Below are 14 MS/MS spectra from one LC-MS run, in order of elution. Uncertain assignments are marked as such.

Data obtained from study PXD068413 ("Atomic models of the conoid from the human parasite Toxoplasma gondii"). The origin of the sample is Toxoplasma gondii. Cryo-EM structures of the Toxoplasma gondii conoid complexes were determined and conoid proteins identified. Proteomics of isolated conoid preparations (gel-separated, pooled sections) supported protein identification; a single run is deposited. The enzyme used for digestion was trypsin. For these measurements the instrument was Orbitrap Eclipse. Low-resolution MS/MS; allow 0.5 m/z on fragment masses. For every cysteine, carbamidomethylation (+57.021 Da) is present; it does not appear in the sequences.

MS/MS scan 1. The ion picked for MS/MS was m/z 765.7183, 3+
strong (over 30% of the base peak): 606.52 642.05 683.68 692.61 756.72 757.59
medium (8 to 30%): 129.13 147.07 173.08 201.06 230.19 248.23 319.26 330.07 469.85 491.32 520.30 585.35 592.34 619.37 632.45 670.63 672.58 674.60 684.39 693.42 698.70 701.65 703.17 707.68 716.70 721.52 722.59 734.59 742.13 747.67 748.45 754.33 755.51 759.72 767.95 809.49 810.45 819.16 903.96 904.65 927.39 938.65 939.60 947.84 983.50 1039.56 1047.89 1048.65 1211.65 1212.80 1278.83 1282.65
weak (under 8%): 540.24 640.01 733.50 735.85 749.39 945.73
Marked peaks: y1 147.07, y11 1278.83, y11++ 640.01, y12+++ 469.85, y13++ 754.33, y14++ 819.16, y16++ 903.96, y17++ 947.84, y18++ 983.50, y19++ 1047.89, b2 201.06, b3 330.07, b17++ 927.39, y1-H2O 129.13, y5-NH3 540.24, y17-H2O++ 938.65, y20-H2O+++ 735.85, a2 173.08, precursor-H2O+++ 759.72
Putative peptide: AEEASGLETKPNKPREDHSAK with an M+1 precursor - near certain, 99%
Chemical formula: C95H156N30O36 | Matched intensity: 23% | Bonds covered: 10 of 20 | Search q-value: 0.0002 | Measured neutral mass: 2294.133 Da (M+1 peak)

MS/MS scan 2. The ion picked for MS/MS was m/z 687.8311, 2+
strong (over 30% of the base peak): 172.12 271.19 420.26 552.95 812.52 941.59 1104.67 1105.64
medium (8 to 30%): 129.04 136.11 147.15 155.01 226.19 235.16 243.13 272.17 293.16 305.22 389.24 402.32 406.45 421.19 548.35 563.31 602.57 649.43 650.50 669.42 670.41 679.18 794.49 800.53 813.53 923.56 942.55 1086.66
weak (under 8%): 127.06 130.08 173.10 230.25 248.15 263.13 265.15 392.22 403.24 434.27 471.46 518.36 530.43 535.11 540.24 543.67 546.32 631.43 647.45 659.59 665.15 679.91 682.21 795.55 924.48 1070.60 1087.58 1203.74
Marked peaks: y1 147.15, y2 248.15, y3 305.22, y4 420.26, y5 548.35, y6 649.43, y7 812.52, y8 941.59, y8++ 471.46, y9 1104.67, y9++ 552.95, y10 1203.74, y10++ 602.57, y11++ 659.59, b2 172.12, b3 271.19, b4 434.27, b5 563.31, b9 1070.60, y2-H2O 230.25, y4-H2O 402.32, y5-H2O 530.43, y6-H2O 631.43, y7-H2O 794.49, y8-H2O 923.56, b2-NH3 155.01, b5-NH3 546.32, a3 243.13, precursor-H2O++ 679.18, Y immonium 136.11, y4 isotope 421.19, y6 isotope 650.50, y7-H2O isotope 795.55, y7 isotope 813.53, y8 isotope 942.55, y9 isotope 1105.64
Putative peptide: GNVYEYTKN(deam)GTK - near certain, 99%
Chemical formula: C60H91N15O22 | Precursor error: +1.0 ppm | Matched intensity: 77% | Bonds covered: 11 of 11 | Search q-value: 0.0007 | Measured neutral mass: 1373.648 Da

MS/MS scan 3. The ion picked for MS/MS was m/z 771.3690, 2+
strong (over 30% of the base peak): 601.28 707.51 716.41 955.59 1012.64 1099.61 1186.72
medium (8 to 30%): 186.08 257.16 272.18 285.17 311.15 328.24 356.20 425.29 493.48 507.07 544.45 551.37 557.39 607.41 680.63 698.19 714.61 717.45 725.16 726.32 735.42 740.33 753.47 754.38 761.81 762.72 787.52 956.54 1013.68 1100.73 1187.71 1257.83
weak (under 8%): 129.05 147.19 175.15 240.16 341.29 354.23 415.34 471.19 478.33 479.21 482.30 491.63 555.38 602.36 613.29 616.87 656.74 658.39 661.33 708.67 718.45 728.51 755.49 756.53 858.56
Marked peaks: y1 175.15, y2 272.18, y6 544.45, y7 601.28, y8 716.41, y9 787.52, y10 858.56, y11 955.59, y11++ 478.33, y12 1012.64, y12++ 507.07, y13 1099.61, y14 1186.72, y15 1257.83, y17++ 714.61, b4 285.17, b5 356.20, b10 755.49, b6-H2O 425.29, a5 328.24, a6 415.34, precursor-H2O++ 762.72, y7 isotope 602.36, y8 isotope 717.45, y11 isotope 956.54, y12 isotope 1013.68, y13 isotope 1100.73, y14 isotope 1187.71
Putative peptide: GGGLASSGPAAN(deam)GGGGTPR - near certain, 98%
Chemical formula: C61H100N22O25 | Precursor error: +0.3 ppm | Matched intensity: 52% | Bonds covered: 13 of 18 | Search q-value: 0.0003 | Measured neutral mass: 1540.723 Da

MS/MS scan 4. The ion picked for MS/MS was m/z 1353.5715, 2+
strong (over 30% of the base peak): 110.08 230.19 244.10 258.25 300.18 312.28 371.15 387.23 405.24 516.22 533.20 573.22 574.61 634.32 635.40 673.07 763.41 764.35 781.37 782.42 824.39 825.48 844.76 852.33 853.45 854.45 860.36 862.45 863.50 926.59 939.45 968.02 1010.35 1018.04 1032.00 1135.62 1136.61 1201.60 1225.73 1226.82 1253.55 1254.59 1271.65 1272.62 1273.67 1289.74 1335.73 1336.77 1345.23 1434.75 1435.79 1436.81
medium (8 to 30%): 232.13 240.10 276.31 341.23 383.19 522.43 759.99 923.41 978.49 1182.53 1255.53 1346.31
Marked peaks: y2 276.31, y3 405.24, y4 533.20, y5 634.32, y6 763.41, y7 862.45, y10 1135.62, y13 1434.75, b2 244.10, b7 781.37, b8 852.33, b9 939.45, b13 1271.65, b12-H2O 1182.53, H immonium 110.08, y6 isotope 764.35
Putative peptide: NESSPEHASSSSAPSDASDVETQEEK with an M+1 precursor - very likely, 90%
Chemical formula: C106H165N31O52 | Matched intensity: 27% | Bonds covered: 12 of 25 | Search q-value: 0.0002 | Measured neutral mass: 2705.128 Da (M+1 peak)

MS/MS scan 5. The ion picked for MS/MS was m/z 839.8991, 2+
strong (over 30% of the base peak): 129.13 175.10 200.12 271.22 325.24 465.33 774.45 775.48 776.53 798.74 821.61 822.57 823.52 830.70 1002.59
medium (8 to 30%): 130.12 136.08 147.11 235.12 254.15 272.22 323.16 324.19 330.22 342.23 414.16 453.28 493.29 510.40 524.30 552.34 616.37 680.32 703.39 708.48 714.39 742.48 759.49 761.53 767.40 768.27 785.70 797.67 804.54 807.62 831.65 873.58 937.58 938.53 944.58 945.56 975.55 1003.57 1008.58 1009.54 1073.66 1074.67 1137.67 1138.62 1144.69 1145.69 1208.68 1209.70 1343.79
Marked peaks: y1 175.10, y6 680.32, y7 767.40, y9 937.58, y10 1008.58, y11 1137.67, y12 1208.68, y16++ 775.48, b2 200.12, b3 271.22, b4 342.23, b4-NH3 325.24, b5-NH3 453.28, b6-NH3 524.30, b9-H2O 822.57, b3-NH3 or y2-H2O 254.15, precursor-H2O++ 830.70, b9-H2O isotope 823.52, y9 isotope 938.53, y11 isotope 1138.62, y12 isotope 1209.70
Putative peptide: QAAAQAEAVASSSSM(ox)PR with an M+1 precursor - near certain, 99%
Chemical formula: C66H112N22O27S | Matched intensity: 39% | Bonds covered: 11 of 16 | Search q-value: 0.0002 | Measured neutral mass: 1677.784 Da (M+1 peak)

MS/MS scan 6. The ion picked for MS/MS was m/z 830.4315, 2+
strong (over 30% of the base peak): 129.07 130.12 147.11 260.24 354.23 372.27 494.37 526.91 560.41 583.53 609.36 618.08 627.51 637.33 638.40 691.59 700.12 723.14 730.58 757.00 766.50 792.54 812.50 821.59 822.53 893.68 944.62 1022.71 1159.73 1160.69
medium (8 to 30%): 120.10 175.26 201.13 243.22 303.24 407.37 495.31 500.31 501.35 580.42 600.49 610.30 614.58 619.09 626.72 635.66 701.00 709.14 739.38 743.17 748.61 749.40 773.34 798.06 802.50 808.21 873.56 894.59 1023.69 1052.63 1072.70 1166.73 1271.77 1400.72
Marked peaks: y1 147.11, y2 260.24, y3 407.37, y4 494.37, y7 792.54, y8 893.68, y9 1022.71, y10 1159.73, y10++ 580.42, y12++ 709.14, b3 243.22, b4 372.27, b5 500.31, b6 637.33, b7 766.50, b10 1052.63, b10++ 526.91, b11++ 583.53, b14++ 757.00, b4-H2O 354.23, a6 609.36, F immonium 120.10, y4 isotope 495.31, y8 isotope 894.59, y9 isotope 1023.69, y10 isotope 1160.69
Putative peptide: GGKEQHETGQISFLK with an M+1 precursor - near certain, 99%
Chemical formula: C72H115N21O24 | Matched intensity: 43% | Bonds covered: 11 of 14 | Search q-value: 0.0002 | Measured neutral mass: 1658.848 Da (M+1 peak)

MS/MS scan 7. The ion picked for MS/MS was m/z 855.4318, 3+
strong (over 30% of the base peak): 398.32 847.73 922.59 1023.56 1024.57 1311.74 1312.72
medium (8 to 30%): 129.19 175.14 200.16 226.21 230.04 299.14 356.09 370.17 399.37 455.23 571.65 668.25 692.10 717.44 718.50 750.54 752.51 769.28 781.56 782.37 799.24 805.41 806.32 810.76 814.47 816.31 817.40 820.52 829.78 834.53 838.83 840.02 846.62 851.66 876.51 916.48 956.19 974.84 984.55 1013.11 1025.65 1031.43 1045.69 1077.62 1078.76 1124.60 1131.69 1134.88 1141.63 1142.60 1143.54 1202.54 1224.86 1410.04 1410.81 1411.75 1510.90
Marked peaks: y1 175.14, y7 717.44, y9 916.48, y10 1045.69, y11 1142.60, b2 129.19, b4 356.09, b25++ 1131.69, y11-H2O 1124.60, b19-H2O++ 851.66, a3 200.16, y11 isotope 1143.54
Putative peptide: AGVQTPQAGVGAGVQTPQ(deam)AQGGATQQR - long shot, 10%; or AGVQTPQAGVGAGVQTPQAQ(deam)GGATQQR - long shot, 10%; or AGVQTPQAGVGAGVQTPQAQGGATQQ(deam)R - long shot, 10%; or AGVQTPQAGVGAGVQTPQAQGGATQ(deam)QR - long shot, 5%
Measured neutral mass: 2563.274 Da

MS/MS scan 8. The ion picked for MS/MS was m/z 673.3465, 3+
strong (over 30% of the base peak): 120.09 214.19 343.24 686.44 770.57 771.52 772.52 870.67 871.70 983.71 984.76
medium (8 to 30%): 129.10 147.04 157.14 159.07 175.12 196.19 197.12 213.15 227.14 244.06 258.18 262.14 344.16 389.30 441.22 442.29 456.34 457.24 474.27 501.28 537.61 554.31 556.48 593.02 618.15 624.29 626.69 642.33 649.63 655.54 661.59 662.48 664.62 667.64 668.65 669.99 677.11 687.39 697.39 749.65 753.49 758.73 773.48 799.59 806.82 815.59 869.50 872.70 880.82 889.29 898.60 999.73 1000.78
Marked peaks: y1 147.04, y6 686.44, y7 799.59, y8 898.60, y9 999.73, y11++ 626.69, y12++ 677.11, y13++ 758.73, y15++ 889.29, b15++ 871.70, y1-H2O 129.10, y2-H2O 258.18, a2 214.19, y3 or b3 389.30, y14++ or b14++ 815.59, F immonium 120.09, y6 isotope 687.39, y9 isotope 1000.78
Putative peptide: QIFNYTN(deam)HTVLPEALEK - likely, 80%; or Q(deam)IFNYTNHTVLPEALEK - long shot, 10%
Measured neutral mass: 2017.018 Da

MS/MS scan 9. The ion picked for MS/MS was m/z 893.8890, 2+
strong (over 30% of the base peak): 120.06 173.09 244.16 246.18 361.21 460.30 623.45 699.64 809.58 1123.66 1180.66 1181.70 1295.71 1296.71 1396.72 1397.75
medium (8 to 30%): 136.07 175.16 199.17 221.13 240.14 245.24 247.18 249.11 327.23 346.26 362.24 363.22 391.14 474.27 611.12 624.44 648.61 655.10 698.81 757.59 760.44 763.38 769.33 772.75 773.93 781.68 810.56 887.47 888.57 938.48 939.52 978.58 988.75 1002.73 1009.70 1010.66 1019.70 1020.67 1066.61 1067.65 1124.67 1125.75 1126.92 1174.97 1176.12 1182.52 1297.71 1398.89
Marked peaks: y1 175.16, y2 246.18, y3 361.21, y4 460.30, y5 623.45, y6 809.58, y7 938.48, y8 1009.70, y9 1066.61, y10 1123.66, y11 1180.66, y12 1295.71, y12++ 648.61, y13 1396.72, y13++ 698.81, b2 173.09, b3 244.16, b4 391.14, b11 978.58, b5-H2O 474.27, b9-H2O 760.44, a4 363.22, F immonium 120.06, Y immonium 136.07, y3 isotope 362.24, y5 isotope 624.44, y6 isotope 810.56, y10 isotope 1124.67, y11 isotope 1181.70, y12 isotope 1296.71, y13 isotope 1397.75
Putative peptide: DGAFTN(deam)GGGAEWYVDAR - very likely, 90%
Chemical formula: C78H107N21O28 | Precursor error: +2.2 ppm | Matched intensity: 67% | Bonds covered: 15 of 16 | Measured neutral mass: 1785.763 Da

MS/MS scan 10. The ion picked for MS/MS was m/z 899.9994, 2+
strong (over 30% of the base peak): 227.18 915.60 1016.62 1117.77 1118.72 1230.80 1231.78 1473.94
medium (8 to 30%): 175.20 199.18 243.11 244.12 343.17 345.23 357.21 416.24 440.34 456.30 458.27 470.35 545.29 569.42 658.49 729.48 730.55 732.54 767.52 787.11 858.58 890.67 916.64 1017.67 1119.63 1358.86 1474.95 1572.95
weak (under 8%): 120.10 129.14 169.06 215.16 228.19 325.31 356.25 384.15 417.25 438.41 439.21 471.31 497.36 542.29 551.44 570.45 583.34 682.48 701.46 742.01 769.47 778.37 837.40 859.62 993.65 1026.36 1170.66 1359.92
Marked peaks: y1 175.20, y3 345.23, y4 416.24, y5 545.29, y6 658.49, y7 729.48, y8 858.58, y9 915.60, y9++ 458.27, y10 1016.62, y11 1117.77, y12 1230.80, y14 1473.94, y15 1572.95, y15++ 787.11, b2 227.18, b4 440.34, b5 569.42, b6 682.48, b5-H2O 551.44, a2 199.18, b5 isotope 570.45, y7 isotope 730.55, y8 isotope 859.62, y9 isotope 916.64, y10 isotope 1017.67, y11 isotope 1118.72, y12 isotope 1231.78, y14 isotope 1474.95
Putative peptide: LLVNQ(deam)ITTGEALEAAVR - toss-up, 60%; or LLVN(deam)QITTGEALEAAVR - toss-up, 40%
Measured neutral mass: 1797.984 Da

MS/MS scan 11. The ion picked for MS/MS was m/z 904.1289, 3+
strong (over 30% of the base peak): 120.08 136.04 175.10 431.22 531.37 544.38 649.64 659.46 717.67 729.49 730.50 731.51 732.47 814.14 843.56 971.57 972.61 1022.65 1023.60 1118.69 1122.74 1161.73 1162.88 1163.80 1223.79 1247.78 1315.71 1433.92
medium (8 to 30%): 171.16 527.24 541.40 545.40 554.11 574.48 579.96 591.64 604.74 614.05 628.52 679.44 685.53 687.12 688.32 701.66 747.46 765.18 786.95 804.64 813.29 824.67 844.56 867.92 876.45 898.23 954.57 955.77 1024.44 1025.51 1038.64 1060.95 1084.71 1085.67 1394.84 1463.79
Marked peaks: y1 175.10, y3 431.22, y4 544.38, y5 659.46, y6 730.50, y7 843.56, y8 971.57, y9 1084.71, y10 1247.78, y11 1394.84, b5 531.37, b6 628.52, b7 729.49, b13 1315.71, b15++ 813.29, y8-NH3 954.57, b12-H2O++ 614.05, b15-H2O++ 804.64, precursor-H2O+++ 898.23, F immonium 120.08, Y immonium 136.04, y6 isotope 731.51, y7 isotope 844.56
Putative peptide: RGVFAPTPEDSSAFYIQLADLQQR with an M+1 precursor - near certain, 99%
Chemical formula: C121H185N33O38 | Matched intensity: 40% | Bonds covered: 13 of 23 | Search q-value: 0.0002 | Measured neutral mass: 2709.365 Da (M+1 peak)

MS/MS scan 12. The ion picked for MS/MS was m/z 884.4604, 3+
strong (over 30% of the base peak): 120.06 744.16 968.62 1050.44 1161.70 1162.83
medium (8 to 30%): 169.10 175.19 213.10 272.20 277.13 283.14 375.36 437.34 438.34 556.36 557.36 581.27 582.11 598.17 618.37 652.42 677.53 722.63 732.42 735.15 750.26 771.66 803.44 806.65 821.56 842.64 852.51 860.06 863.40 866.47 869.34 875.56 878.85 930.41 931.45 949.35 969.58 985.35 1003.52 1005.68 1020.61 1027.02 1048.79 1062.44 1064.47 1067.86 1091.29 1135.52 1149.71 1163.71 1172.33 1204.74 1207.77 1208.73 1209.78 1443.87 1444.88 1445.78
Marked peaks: y1 175.19, y2 272.20, y10 1161.70, y13 1443.87, y13++ 722.63, b5 556.36, b8 821.56, b9 968.62, b12 1207.77, b20++ 1003.52, y6 or b7-H2O 732.42, y7 or b8-H2O 803.44, F immonium 120.06, b9 isotope 969.58, y10 isotope 1162.83, y13 isotope 1444.88
Putative peptide: HASFLPPAFPAAPGQPCTASFILPR with an M+1 precursor - near certain, 99%
Chemical formula: C124H184N32O31S | Matched intensity: 31% | Bonds covered: 8 of 24 | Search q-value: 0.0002 | Measured neutral mass: 2650.359 Da (M+1 peak)

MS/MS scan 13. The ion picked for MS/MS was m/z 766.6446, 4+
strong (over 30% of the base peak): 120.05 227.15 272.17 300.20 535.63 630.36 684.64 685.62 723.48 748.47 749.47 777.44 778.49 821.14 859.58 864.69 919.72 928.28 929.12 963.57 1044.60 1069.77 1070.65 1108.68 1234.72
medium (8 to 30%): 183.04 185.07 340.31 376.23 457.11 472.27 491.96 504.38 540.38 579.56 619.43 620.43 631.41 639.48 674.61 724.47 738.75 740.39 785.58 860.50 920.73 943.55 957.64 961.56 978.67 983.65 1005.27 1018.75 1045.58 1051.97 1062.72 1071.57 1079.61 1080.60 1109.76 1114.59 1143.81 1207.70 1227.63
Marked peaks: y4 376.23, y7 723.48, y9 957.64, y10 1044.60, y11++ 579.56, y13++ 684.64, y15++ 785.58, y16++ 821.14, y17++ 864.69, y18+++ 619.43, y20++ 1051.97, y22++ 1143.81, b6 630.36, b7 777.44, b9 961.56, b10 1108.68, b11 1207.70, b9-H2O 943.55, F immonium 120.05, b6 isotope 631.41, y7 isotope 724.47, b7 isotope 778.49, y10 isotope 1045.58, b10 isotope 1109.76
Putative peptide: RTPGAFFPSFVQSASDPILSSFPLHSGGR with an M+1 precursor - near certain, 99%
Chemical formula: C140H208N38O40 | Matched intensity: 40% | Bonds covered: 14 of 28 | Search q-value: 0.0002 | Measured neutral mass: 3062.549 Da (M+1 peak)

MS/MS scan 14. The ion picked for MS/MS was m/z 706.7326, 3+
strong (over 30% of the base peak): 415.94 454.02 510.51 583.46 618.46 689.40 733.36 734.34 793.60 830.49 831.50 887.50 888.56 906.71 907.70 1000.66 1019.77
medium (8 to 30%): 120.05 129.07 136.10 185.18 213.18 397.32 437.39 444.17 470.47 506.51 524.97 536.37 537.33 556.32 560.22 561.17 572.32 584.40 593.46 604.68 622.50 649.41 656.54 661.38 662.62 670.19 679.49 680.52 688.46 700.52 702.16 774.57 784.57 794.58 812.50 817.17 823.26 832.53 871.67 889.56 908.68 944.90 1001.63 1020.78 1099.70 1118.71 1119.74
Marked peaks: y6 618.46, y7 733.36, y8 830.49, y8++ 415.94, y9 887.50, y10 1000.66, y11 1099.70, b5 470.47, b6 583.46, b8 793.60, b9 906.71, b9++ 454.02, b10 1019.77, b10++ 510.51, b11 1118.71, b11++ 560.22, y8-H2O 812.50, y7 isotope 734.34, y8 isotope 831.50, y9 isotope 888.56, b9 isotope 907.70, y10 isotope 1001.63, b10 isotope 1020.78
Putative peptide: IPSTAIPLLIVIGPN(deam)GEEAGR - near certain, 98%
Chemical formula: C95H160N24O30 | Precursor error: +1.3 ppm | Matched intensity: 60% | Bonds covered: 10 of 20 | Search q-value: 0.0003 | Measured neutral mass: 2117.176 Da